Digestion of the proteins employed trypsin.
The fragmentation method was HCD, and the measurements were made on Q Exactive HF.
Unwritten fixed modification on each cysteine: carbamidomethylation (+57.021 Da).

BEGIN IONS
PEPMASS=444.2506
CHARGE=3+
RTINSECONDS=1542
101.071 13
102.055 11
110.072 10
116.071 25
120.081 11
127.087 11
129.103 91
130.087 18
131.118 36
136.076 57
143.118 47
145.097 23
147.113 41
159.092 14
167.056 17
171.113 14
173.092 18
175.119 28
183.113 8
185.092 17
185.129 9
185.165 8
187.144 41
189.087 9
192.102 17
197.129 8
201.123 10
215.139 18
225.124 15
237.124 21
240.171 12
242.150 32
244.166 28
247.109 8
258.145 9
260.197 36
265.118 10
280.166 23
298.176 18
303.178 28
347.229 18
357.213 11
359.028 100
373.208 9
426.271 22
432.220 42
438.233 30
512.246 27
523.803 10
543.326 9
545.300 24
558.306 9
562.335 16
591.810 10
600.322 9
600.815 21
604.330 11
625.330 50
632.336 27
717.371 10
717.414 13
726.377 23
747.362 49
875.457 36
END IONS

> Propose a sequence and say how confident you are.
LQTIKDSIEGAR
P(correct): 99%

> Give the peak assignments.
imm Q (101.071) | imm E (102.055) | y1 (175.119) | b2-NH3 (225.124) | b2 (242.150) | y3 (303.178) | int IKD (357.213) | y4 (432.220) | y8 2+ (438.233) | y5 (545.300) | y11-H2O 2+ (600.322) | y11-NH3 2+ (600.815) | y6 (632.336) | y7 (747.362) | y8 (875.457)

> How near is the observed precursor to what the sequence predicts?
The calculated m/z is 444.2490, so the error is +3.6 ppm.

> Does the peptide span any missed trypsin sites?
After K5; 1 in total.